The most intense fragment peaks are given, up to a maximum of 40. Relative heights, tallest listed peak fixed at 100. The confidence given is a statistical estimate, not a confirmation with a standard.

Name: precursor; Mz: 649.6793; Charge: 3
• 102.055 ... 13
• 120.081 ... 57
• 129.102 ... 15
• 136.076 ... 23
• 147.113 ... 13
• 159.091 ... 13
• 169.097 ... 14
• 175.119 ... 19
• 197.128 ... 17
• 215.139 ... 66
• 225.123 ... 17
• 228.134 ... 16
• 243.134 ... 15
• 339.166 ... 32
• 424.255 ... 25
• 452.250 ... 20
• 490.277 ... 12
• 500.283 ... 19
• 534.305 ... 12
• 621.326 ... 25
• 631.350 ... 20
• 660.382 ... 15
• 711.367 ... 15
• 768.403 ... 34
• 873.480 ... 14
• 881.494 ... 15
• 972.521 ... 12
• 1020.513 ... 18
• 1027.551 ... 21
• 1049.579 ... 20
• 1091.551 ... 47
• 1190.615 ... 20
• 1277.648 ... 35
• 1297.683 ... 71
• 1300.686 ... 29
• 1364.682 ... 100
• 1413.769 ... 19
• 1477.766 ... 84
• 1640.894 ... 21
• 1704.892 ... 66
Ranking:
#1 ELGGLLSSVAM[+15.9949]EIDNVRK, 99%
Modifications: oxidation on M11
Elemental formula: C82H143N23O29S
Calculated mass: 1946.0143 Da
Mass error: +0.9 ppm
Matched intensity: 63%
Bonds covered: 10 of 17
Observed mass: 1946.016 Da
Order taken from the database: E1-L2, G3-L5, E12-I13, D14-R17
Fragment ions: y12 = 1364.682, y13 = 1477.766, a2 = 215.139, y16 = 1704.892, y9 = 1091.551, y11 = 1277.648, b4-H2O = 339.166, y12-CH4SO = 1300.686, y16-CH4SO = 1640.894, y9-CH4SO = 1027.551, y10 = 1190.615, b5-H2O = 452.250, y5 = 631.350, y13-CH4SO = 1413.769, y8 = 1020.513, b2-H2O = 225.123, internal LGG = 228.134, b2 = 243.134, y1-H2O = 129.102, y7 = 873.480, a1 = 102.055, y1 = 147.113

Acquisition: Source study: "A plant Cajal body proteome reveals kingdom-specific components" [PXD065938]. The origin of the sample is Nicotiana benthamiana. The study isolates plant Cajal bodies from Nicotiana benthamiana leaves by fluorescence-activated nuclei and particle sorting of coilin-GFP-labelled particles and profiles them by label-free proteomics against nuclear input and negative-control samples. TurboID proximity labelling with Cajal body proteins as baits, against free TurboID, complements the isolated proteome. The deposited runs are search-engine peak list partitions, each pooling spectra from all samples of one experiment. Experimental condition: material: leaf nuclear fractions and isolated Cajal bodies; extract: fluorescence-activated sorted nuclei and particles, crosslink reversed; method: label-free, Orbitrap Exploris 480, top20 HCD; pooled peak list. The proteins were cleaved with trypsin. Where isotope peaks gave a fragment's charge, it was converted to its singly charged m/z.